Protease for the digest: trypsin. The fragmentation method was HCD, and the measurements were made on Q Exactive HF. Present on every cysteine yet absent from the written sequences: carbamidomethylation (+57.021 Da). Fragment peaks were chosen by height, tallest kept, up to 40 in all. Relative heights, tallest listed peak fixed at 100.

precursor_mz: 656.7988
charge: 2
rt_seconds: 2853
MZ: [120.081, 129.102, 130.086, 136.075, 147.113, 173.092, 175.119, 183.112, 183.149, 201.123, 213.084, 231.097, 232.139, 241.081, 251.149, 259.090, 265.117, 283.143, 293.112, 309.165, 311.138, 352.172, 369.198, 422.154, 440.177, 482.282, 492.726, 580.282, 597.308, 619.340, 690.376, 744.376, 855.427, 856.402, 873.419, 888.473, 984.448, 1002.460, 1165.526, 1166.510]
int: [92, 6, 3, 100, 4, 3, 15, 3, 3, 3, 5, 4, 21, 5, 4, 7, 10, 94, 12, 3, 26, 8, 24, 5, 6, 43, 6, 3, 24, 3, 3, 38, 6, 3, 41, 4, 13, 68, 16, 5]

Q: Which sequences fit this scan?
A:
- FYEEFDIHGR	confident

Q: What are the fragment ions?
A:
120.081: immonium F
136.075: immonium Y
175.119: y1
231.097: EE-28 internal
232.139: y2
241.081: EE-18 internal
251.149: IH internal
259.090: EE internal
265.117: YE-28 internal
283.143: a2
293.112: YE internal
311.138: b2
352.172: y3-17
369.198: y3
422.154: YEE internal
440.177: b3
482.282: y4
492.726: y8-18^2
580.282: y5-17
597.308: y5
744.376: y6
873.419: y7
984.448: y8-18
1002.460: y8
1165.526: y9